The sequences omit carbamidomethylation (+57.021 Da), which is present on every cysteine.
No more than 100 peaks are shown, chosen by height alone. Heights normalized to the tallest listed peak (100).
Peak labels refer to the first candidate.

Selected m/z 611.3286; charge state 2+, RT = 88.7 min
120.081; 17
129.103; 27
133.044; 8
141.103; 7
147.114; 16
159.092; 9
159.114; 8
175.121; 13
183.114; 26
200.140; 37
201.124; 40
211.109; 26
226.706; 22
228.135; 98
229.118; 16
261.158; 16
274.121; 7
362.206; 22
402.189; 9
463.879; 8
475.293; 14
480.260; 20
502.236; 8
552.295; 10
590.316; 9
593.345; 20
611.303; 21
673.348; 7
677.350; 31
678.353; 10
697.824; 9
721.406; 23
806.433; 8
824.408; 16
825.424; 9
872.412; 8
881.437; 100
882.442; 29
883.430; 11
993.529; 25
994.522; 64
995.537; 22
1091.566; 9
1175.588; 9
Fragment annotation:
147.114  y1 +K
261.158  y2 +N
362.206  y3 +T
475.293  y4 +L
590.316  y5 +D
677.350  y6 +S
824.408  y7 +F
881.437  y8 +G
994.522  y9 +L
228.135  b2 +IN
129.103  y1-H2O
211.109  b2-NH3
200.140  a2
201.124  DL-CO internal
229.118  DL internal
120.081  F immonium
678.353  y6 M+1
882.442  y8 M+1
Proposed peptides:
- INLGFSDLTNK (confident, 99%)
Mods: none | Mass error: +2.1 ppm | Bond coverage: 9 of 10 | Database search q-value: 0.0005 | From protein: FACT complex subunit SPT16 (SUPT16H, Q9Y5B9) | Protein positions: 379-389 | Observed mass: 1220.643 Da | Specificity: one end was not made by the enzyme | Stretches of unproven order: I1-N2

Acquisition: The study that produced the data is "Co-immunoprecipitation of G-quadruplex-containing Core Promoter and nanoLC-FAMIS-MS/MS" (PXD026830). The biological material was derived from Homo sapiens. Conditions of this sample: strain: HEK293T; material: nuclear extract; extract: pull-down with biotinylated G4-containing core promoter DNA; treatment: TMPyP4; dose: 20 µM. Proteins were digested with trypsin. MS/MS on Orbitrap Exploris 480, fragmentation by HCD.